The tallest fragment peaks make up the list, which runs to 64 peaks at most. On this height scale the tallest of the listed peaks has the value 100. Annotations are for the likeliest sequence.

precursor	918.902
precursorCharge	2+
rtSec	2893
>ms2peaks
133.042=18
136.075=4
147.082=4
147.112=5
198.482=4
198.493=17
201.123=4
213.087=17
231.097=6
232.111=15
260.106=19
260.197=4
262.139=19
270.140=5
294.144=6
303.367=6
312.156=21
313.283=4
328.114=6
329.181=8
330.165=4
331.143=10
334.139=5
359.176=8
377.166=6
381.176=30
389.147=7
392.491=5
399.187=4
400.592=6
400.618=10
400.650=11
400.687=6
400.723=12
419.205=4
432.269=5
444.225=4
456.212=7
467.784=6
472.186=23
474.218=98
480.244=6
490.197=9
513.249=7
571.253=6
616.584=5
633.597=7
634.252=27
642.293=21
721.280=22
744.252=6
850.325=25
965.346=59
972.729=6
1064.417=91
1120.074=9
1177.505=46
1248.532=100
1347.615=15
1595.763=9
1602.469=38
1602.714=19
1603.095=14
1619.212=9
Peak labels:
1248.532  y11
474.218  y4
1064.417  y9
965.346  y8
1177.505  y10
634.252  y5
850.325  y7
472.186  b4-H2O
721.280  y6
642.293  b6-H2O
312.156  b3-H2O
260.106  int(VC[+57.0215])
262.139  y2
133.042  imm C(cam)
213.087  b2-H2O
232.111  int(VC[+57.0215]-CO)
1347.615  y12
331.143  int(C[+57.0215]VA)
490.197  b4
359.176  int(VC[+57.0215]V)
456.212  y4-H2O
231.097  b2
328.114  int(PDD)
571.253  b5-H2O
377.166  y3
147.112  y1
444.225  int(C[+57.0215]VAI)
330.165  b3
201.123  int(TV)
Proposed peptides:
#1 ETVC[+57.0215]VAIVDESC[+57.0215]PDDK, probability 99%
Modified residues: carbamidomethylation on C4 and carbamidomethylation on C12
Monoisotopic mass: 1835.7917 Da
Intensity explained: 70%
Cleavages seen: 14 of 15
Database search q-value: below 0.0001
Species: Schistosoma mansoni
Neutral mass: 1835.789 Da
Order not shown by the fragments: E1-T2

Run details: Sample from Schistosoma mansoni. Sample details: material: esophageal fragment of adult worm; time: adult, 45 days after mouse infection. Digest: trypsin. Spectrometer: Q Exactive HF.